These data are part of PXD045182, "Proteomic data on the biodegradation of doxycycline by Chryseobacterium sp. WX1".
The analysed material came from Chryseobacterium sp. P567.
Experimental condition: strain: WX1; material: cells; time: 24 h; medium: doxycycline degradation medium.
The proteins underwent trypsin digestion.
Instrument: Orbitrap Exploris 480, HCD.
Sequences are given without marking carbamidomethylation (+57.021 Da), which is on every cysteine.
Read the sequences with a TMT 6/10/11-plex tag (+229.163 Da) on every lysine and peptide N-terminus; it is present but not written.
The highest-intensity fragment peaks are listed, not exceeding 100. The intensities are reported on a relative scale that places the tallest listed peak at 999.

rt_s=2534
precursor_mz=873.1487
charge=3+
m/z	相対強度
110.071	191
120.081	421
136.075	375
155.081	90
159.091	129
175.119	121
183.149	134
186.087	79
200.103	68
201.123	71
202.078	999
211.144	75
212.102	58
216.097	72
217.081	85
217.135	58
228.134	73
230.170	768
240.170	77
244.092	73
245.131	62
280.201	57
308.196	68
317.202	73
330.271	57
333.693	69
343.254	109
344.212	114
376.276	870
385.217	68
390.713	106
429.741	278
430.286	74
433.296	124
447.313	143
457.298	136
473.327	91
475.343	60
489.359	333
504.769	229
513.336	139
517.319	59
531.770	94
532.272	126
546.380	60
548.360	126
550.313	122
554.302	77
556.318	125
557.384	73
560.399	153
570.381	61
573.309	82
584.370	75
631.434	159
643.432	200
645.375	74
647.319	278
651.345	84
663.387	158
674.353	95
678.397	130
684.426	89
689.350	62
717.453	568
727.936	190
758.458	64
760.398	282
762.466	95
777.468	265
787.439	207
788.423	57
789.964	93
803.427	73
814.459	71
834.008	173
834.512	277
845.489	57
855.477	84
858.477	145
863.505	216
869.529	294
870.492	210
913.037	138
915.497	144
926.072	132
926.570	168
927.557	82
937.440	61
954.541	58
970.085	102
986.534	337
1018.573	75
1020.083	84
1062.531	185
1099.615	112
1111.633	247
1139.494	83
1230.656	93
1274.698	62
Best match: DEVTLAQIMIYPSLTEAHK
Confidence: near certain
Monoisotopic mass: 2616.4239 Da
Precursor error: +0.2 ppm
Explained intensity: 27%
Bonds covered: 14 of 18
Order taken from the database: D1-V3, P12-S13, T15-E16
Fragment assignments: 110.071 [imm(H)]; 136.075 [imm(Y)]; 230.170 [intact tag]; 317.202 [a1]; 376.276 [y1]; 513.336 [y2]; 556.318 [y8(2+)]; 573.309 [b3]; 584.370 [y3]; 674.353 [b4]; 787.439 [b5]; 814.459 [y5]; 858.477 [b6]; 927.557 [y6]; 986.534 [b7]; 1099.615 [b8]; 1111.633 [y8]; 1230.656 [b9]; 1274.698 [y9]